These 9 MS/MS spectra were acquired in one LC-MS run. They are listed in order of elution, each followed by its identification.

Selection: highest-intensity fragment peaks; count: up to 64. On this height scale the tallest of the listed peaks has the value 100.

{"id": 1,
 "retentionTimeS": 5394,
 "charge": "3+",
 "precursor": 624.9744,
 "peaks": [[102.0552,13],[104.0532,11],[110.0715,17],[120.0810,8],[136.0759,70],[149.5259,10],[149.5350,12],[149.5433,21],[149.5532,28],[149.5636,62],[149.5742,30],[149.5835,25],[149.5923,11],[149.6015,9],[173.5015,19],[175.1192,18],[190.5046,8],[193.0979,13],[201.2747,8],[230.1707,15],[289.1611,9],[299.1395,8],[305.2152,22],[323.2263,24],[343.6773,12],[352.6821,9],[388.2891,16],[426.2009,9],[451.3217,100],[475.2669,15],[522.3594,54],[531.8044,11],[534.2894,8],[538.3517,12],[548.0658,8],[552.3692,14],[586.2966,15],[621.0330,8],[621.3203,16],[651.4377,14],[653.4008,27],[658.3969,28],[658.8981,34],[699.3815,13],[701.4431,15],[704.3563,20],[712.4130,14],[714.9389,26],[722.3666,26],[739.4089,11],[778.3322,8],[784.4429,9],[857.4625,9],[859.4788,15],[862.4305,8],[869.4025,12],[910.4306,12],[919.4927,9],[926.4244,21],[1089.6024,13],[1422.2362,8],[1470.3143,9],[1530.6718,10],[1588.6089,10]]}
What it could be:
* [TMTpro]-DNSTM[Oxidation]GYMMAK[TMTpro], 99%
Calculated mass: 1871.9077 Da; Neutral mass: 1871.901 Da
Annotation: 104.05 (immonium M); 136.08 (immonium Y); 305.22 (intact tag); 451.32 (y1); 522.36 (y2); 534.29 (b2); 621.32 (b3); 653.40 (y3); 704.36 (b4-H2O); 722.37 (b4); 784.44 (y4); 862.43 (b6-CH4SO); 869.40 (b5); 926.42 (b6)

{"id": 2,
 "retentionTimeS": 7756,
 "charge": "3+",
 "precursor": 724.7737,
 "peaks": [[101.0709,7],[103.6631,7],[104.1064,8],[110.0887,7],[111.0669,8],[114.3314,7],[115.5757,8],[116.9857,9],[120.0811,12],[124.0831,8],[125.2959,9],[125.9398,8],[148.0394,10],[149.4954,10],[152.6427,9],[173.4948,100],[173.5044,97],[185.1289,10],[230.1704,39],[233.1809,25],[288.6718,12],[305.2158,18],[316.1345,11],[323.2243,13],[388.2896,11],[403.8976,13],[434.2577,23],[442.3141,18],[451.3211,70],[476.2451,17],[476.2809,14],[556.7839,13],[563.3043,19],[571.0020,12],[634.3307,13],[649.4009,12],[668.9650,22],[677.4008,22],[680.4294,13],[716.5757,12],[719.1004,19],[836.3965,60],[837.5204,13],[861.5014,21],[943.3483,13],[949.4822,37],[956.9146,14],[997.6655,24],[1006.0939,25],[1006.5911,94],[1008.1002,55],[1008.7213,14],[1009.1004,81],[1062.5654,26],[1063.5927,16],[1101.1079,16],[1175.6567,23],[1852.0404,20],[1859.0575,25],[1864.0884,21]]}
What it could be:
* [TMTpro]-EEASDLLLNK[TMTpro]K[TMTpro], 99%
Calculated mass: 2171.2983 Da; Neutral mass: 2171.299 Da
Annotation: 305.22 (intact tag); 434.26 (b1); 442.31 (y2++); 451.32 (y1); 563.30 (b2); 668.97 (y6++); 719.10 (precursor-NH3+++); 836.40 (b5); 861.50 (b10++); 949.48 (b6); 997.67 (y3); 1062.57 (b7); 1175.66 (b8)

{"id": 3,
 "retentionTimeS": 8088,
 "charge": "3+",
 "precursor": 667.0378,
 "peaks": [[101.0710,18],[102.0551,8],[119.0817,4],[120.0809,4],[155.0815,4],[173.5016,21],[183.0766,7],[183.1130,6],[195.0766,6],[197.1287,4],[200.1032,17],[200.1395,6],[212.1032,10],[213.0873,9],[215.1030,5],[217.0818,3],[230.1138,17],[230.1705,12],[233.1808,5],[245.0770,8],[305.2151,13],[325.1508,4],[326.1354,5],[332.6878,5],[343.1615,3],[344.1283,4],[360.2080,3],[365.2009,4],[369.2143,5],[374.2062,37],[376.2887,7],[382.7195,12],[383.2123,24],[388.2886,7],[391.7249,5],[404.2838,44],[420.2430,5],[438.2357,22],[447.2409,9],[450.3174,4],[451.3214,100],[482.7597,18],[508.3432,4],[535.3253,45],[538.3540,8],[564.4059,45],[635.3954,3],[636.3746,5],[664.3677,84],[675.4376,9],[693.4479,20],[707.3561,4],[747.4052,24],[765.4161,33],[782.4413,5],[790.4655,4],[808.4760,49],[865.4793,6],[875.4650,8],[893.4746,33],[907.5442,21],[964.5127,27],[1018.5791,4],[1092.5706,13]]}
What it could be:
* [TMTpro]-VMETQAQVDELK[TMTpro], 99%
Calculated mass: 1998.0953 Da; Neutral mass: 1998.092 Da
Annotation: 101.07 (immonium Q); 102.06 (immonium E); 200.10 (internal QA); 212.10 (internal TQ-H2O); 215.10 (internal VD); 217.08 (internal DE-CO); 230.11 (internal TQ); 245.08 (internal DE); 305.22 (intact tag); 343.16 (internal QVD); 376.29 (a1); 404.28 (b1); 451.32 (y1); 535.33 (b2); 564.41 (y2); 636.37 (a3); 664.37 (b3); 675.44 (y3-H2O); 693.45 (y3); 747.41 (b4-H2O); 765.42 (b4); 790.47 (y4-H2O); 808.48 (y4); 865.48 (a5); 875.47 (b5-H2O); 893.47 (b5); 907.54 (y5); 964.51 (b6); 1018.58 (y6-NH3); 1092.57 (b7)

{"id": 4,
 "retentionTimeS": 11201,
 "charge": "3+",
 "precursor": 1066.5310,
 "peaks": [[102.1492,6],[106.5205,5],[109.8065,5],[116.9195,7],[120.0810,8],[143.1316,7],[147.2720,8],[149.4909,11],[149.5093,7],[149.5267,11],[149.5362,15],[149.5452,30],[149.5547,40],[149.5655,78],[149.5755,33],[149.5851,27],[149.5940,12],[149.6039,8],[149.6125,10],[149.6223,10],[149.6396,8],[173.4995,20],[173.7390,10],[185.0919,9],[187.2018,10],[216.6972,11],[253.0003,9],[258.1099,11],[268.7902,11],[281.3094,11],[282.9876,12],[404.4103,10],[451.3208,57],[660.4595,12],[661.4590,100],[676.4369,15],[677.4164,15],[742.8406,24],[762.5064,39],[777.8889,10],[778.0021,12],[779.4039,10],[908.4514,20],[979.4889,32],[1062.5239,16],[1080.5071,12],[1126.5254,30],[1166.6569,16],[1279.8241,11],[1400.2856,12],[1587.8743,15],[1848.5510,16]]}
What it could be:
* [TMTpro]-AQM[Oxidation]QEAM[Oxidation]TQEVSDVFSDTTTPIK[TMTpro], 90%
Calculated mass: 3196.5765 Da; Neutral mass: 3196.571 Da
Annotation: 120.08 (immonium F); 451.32 (y1); 661.46 (y3); 762.51 (y4); 779.40 (b4); 908.45 (b5); 979.49 (b6); 1062.52 (b7-CH4SO); 1126.53 (b7); 1166.66 (y8)

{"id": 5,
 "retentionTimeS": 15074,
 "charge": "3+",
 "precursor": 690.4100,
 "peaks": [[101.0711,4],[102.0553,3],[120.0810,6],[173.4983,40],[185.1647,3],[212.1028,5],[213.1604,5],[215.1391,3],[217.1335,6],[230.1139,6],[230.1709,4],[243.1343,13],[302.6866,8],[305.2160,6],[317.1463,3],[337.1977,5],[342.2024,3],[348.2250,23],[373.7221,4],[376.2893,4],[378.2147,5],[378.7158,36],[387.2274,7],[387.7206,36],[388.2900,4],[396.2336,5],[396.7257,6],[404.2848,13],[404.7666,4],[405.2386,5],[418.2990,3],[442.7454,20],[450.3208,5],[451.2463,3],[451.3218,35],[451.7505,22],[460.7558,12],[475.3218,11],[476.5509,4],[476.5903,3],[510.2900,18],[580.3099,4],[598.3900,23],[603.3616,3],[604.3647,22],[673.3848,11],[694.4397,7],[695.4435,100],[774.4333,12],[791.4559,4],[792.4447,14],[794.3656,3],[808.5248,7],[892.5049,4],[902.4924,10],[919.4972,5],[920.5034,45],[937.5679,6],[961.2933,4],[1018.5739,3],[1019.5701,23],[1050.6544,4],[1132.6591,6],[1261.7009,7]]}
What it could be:
* [TMTpro]-VAESTQVLELPFK[TMTpro], 99%
Calculated mass: 2068.2065 Da; Neutral mass: 2068.208 Da
Annotation: 101.07 (immonium Q); 102.06 (immonium E); 120.08 (immonium F); 185.16 (internal VL-CO); 212.10 (internal TQ-H2O); 213.16 (internal VL); 215.14 (internal LE-CO); 230.11 (internal TQ); 243.13 (internal LE); 305.22 (intact tag); 317.15 (internal STQ); 342.20 (internal VLE); 348.23 (y3++); 376.29 (a1); 404.28 (b1); 404.77 (y4++); 451.32 (y1); 475.32 (b2); 598.39 (y2); 604.36 (b3); 673.38 (b4-H2O); 695.44 (y3); 774.43 (b5-H2O); 792.44 (b5); 808.52 (y4); 892.50 (a6); 902.49 (b6-H2O); 920.50 (b6); 937.57 (y5); 1019.57 (b7); 1050.65 (y6); 1132.66 (b8); 1261.70 (b9)

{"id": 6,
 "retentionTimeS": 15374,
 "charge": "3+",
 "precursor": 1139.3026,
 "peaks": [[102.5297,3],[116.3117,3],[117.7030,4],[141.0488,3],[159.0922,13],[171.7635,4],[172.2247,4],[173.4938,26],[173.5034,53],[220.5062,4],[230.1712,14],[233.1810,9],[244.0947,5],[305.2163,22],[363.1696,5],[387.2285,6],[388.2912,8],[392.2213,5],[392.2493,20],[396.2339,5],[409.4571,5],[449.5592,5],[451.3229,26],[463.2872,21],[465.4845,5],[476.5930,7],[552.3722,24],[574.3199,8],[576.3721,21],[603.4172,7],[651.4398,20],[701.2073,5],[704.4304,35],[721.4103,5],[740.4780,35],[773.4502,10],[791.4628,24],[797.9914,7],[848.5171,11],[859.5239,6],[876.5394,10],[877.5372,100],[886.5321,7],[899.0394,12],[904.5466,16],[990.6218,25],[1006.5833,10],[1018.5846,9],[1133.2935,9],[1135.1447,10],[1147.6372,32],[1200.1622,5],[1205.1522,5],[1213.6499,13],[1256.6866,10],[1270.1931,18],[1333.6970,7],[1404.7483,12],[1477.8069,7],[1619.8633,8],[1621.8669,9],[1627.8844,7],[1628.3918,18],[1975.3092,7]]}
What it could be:
* [TMTpro]-SALQSINEWASQTTDGK[TMTpro]LPEVTK[TMTpro], 99%
Calculated mass: 3414.8816 Da; Neutral mass: 3414.886 Da
Annotation: 159.09 (immonium W); 244.09 (internal NE); 305.22 (intact tag); 392.25 (b1); 451.32 (y1); 463.29 (b2); 552.37 (y2); 576.37 (b3); 603.42 (internal GK[TMTpro]L); 651.44 (y3); 704.43 (b4); 740.48 (y8++); 773.45 (b5-H2O); 791.46 (b5); 797.99 (y9++); 848.52 (y10++); 859.52 (y5-H2O); 877.54 (y5); 886.53 (b6-H2O); 899.04 (y11++); 904.55 (b6); 990.62 (y6); 1006.58 (y13++); 1018.58 (b7); 1135.14 (y15++); 1147.64 (b8); 1213.65 (b17++); 1256.69 (y17++); 1270.19 (b18++); 1404.75 (b10)

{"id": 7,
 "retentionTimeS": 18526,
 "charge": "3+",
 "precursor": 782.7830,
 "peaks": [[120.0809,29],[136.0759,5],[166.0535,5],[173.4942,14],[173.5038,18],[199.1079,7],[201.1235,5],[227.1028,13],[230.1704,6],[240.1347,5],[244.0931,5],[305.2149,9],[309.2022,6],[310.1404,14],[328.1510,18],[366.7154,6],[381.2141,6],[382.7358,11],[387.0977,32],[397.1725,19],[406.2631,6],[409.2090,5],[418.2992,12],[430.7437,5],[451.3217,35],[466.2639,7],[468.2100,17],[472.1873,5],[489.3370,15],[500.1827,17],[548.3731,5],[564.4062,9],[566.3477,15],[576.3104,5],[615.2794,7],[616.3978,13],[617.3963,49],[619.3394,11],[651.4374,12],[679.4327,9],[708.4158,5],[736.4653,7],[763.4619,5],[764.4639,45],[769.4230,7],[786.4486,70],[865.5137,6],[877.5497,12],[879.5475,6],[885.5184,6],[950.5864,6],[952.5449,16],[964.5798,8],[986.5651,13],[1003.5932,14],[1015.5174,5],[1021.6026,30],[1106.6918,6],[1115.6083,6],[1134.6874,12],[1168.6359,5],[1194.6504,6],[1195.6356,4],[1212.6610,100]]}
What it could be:
* [TMTpro]-IAQFLSGIPETVPLSTVNR, 99%
Calculated mass: 2345.3279 Da; Neutral mass: 2345.327 Da
Annotation: 120.08 (immonium F); 199.11 (internal PE-CO); 201.12 (internal LS); 227.10 (internal PE); 305.21 (intact tag); 310.14 (internal PET-H2O); 328.15 (internal PET); 418.30 (b1); 489.34 (b2); 576.31 (y5); 617.40 (b3); 736.47 (a4); 764.46 (b4); 769.42 (y7-NH3); 786.45 (y7); 877.55 (b5); 885.52 (y8); 964.58 (b6); 986.57 (y9); 1003.59 (b7-H2O); 1021.60 (b7); 1106.69 (a8); 1115.61 (y10); 1134.69 (b8); 1194.65 (y11-H2O); 1195.64 (y11-NH3); 1212.66 (y11)

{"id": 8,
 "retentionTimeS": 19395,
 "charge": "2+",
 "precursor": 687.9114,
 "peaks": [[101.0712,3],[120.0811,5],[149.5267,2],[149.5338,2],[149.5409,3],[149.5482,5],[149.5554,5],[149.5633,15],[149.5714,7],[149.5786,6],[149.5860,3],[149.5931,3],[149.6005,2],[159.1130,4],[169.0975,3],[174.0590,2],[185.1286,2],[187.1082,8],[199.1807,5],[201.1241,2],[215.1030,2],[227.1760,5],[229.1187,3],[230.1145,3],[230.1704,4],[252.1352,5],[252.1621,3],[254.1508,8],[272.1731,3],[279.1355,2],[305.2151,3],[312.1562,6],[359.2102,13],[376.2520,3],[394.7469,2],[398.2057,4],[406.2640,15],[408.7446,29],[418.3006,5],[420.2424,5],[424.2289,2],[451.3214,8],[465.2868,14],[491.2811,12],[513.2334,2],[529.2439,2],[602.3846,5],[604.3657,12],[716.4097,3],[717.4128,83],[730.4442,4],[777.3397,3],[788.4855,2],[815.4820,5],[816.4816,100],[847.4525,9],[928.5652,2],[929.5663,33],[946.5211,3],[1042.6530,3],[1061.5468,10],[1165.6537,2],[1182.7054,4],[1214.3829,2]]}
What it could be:
* [TMTpro]-TPVDVILASVG, 99%
Calculated mass: 1373.8091 Da; Neutral mass: 1373.808 Da
Annotation: 159.11 (internal SV-CO); 169.10 (internal SV-H2O); 185.13 (internal LA); 187.11 (internal SV); 199.18 (internal IL-CO); 215.10 (internal VD); 227.18 (internal IL); 305.22 (intact tag); 312.16 (internal PVD); 406.26 (b1); 602.38 (b3); 717.41 (b4); 788.49 (a5); 816.48 (b5); 929.57 (b6); 1042.65 (b7); 1182.71 (b9-H2O)

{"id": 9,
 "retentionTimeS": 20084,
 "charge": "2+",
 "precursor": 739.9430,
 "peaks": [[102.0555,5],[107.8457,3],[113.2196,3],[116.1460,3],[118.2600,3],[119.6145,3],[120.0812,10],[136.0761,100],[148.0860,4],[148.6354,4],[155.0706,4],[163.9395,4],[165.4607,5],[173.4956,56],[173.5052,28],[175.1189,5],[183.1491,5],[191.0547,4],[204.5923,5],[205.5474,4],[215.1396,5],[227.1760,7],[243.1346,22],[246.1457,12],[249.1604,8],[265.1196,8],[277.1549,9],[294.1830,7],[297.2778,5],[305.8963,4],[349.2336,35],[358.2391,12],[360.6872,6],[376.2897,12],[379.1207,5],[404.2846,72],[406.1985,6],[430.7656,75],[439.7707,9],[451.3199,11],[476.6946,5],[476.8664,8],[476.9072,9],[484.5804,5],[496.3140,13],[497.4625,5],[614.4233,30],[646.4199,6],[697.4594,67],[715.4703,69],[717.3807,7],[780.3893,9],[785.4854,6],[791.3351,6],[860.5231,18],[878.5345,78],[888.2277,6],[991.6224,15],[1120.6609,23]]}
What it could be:
* [TMTpro]-VPITYLELLN, 99%
Calculated mass: 1477.8717 Da; Neutral mass: 1477.871 Da
Annotation: 102.06 (immonium E); 136.08 (immonium Y); 215.14 (internal IT); 227.18 (internal LL); 243.13 (internal LE); 246.15 (y2); 249.16 (internal YL-CO); 265.12 (internal TY); 277.15 (internal YL); 376.29 (a1); 404.28 (b1); 406.20 (internal YLE); 614.42 (b3); 697.46 (b4-H2O); 715.47 (b4); 717.38 (internal PITYLE); 860.52 (b5-H2O); 878.53 (b5); 991.62 (b6); 1120.66 (b7)

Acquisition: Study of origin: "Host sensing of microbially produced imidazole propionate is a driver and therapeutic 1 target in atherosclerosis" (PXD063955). Sample origin: Mus musculus. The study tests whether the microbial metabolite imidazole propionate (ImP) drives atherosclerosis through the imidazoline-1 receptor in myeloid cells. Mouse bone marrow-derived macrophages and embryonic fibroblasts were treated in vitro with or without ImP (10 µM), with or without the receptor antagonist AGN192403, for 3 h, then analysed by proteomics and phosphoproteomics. Digestion enzyme: trypsin. Recorded with HCD fragmentation (instrument: Orbitrap Fusion).